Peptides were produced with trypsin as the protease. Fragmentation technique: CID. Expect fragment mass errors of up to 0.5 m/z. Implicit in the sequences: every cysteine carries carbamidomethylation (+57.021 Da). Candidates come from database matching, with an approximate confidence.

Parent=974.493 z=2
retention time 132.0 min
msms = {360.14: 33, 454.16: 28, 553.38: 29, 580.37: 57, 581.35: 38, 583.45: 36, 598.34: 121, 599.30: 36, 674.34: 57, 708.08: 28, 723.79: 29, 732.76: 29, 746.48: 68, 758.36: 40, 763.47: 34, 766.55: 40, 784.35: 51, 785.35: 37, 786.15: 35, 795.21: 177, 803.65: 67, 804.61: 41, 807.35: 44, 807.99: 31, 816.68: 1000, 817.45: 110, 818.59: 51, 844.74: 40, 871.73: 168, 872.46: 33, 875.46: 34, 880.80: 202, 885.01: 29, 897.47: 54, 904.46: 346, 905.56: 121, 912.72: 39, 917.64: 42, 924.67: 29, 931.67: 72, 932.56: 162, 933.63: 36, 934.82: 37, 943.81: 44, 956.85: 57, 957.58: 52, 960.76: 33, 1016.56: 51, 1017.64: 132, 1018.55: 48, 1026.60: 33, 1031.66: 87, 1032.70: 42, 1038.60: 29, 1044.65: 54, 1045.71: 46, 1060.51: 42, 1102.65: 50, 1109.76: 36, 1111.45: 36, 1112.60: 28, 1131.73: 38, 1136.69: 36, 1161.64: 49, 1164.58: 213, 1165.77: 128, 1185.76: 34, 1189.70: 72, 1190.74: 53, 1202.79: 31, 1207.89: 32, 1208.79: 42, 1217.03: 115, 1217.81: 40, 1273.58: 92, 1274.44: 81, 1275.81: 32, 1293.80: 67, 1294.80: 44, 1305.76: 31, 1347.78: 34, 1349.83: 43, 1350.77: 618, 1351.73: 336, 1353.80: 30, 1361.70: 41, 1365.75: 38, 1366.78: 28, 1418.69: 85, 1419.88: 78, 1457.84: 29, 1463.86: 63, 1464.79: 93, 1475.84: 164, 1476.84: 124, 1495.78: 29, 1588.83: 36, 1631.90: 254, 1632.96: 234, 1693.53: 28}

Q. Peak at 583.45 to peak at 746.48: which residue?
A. Taking the difference yields 163.03, in agreement with tyrosine (Y), residue mass 163.06.

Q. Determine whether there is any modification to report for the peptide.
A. Yes, it carries a heavy SILAC label on K18.

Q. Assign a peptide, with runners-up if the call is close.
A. {"TSQPAIGEFISAYEELGK[Label:13C(6)15N(2)]": "99%"}

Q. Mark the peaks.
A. 580.37 b6-18, 583.45 y5, 598.34 b6, 599.30 b6 M+1, 746.48 y6, 784.35 b8, 816.68 y15^2, 817.45 y7, 818.59 y7 M+1, 871.73 y16-18^2, 880.80 y16^2, 904.46 y8, 905.56 y8 M+1, 1016.56 a10, 1017.64 y9, 1018.55 y9 M+1, 1026.60 b10-18, 1044.65 b10, 1131.73 b11, 1164.58 y10, 1165.77 y10 M+1, 1347.78 b13-18, 1350.77 y12, 1351.73 y12 M+1, 1365.75 b13, 1366.78 b13 M+1, 1463.86 y13, 1631.90 y15, 1632.96 y15 M+1

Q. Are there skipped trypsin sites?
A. Zero missed sites.